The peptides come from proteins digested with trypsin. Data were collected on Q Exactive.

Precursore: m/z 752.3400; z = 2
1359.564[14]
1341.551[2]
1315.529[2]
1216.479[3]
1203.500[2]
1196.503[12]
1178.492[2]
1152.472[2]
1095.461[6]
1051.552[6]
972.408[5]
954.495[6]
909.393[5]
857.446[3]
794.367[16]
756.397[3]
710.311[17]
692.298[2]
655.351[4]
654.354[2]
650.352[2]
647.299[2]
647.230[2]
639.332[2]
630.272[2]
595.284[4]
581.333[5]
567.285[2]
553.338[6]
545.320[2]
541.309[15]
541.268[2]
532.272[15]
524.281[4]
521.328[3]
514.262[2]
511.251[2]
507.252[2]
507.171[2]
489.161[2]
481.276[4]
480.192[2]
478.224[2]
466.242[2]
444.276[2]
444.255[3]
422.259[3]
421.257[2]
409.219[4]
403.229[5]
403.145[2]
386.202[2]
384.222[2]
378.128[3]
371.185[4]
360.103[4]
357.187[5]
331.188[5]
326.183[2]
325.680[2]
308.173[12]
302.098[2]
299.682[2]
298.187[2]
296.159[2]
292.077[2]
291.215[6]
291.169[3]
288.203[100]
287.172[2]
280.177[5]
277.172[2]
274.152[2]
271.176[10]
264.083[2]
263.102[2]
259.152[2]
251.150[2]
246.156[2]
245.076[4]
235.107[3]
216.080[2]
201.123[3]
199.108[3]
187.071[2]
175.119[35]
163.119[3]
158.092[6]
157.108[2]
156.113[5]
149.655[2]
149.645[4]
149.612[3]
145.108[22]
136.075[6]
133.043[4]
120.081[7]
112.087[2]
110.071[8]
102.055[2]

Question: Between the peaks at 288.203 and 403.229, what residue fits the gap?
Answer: Peak-to-peak difference 115.026; matches aspartate (D), residue mass 115.027.

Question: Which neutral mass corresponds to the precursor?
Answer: 1502.665 Da, obtained as 2 × (m/z − 1.00728).

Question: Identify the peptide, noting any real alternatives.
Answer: (itraq4)-YTGEDFDEDLR
Estimated confidence: 99%

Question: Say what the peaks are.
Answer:
102.055 imm. E
112.087 imm. R-NH3
120.081 imm. F
136.075 imm. Y
145.108 intact tag
157.108 y1-H2O
158.092 y1-NH3
175.119 y1
187.071 int. GE
235.107 int. DF-CO
245.076 int. ED
263.102 int. DF
271.176 y2-NH3
280.177 a1
288.203 y2
302.098 int. GED
308.173 b1
360.103 int. DED
378.128 int. DFD
386.202 y3-NH3
403.145 int. TGED
403.229 y3
409.219 b2
466.242 b3
507.171 int. EDFD
514.262 y4-H2O
532.272 y4
567.285 a4
595.284 b4
630.272 y5-NH3
647.299 y5
692.298 b5-H2O
710.311 b5
794.367 y6
909.393 y7
972.408 b7
1095.461 y9
1178.492 y10-H2O
1196.503 y10
1216.479 b9

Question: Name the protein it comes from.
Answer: Cytoplasmic dynein 1 heavy chain 1 (Dync1h1, Q9JHU4), residues 2965 to 2975.

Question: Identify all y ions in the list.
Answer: y1, y2, y3, y4, y5, y6, y7, y9 and y10.

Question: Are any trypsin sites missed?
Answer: There are none.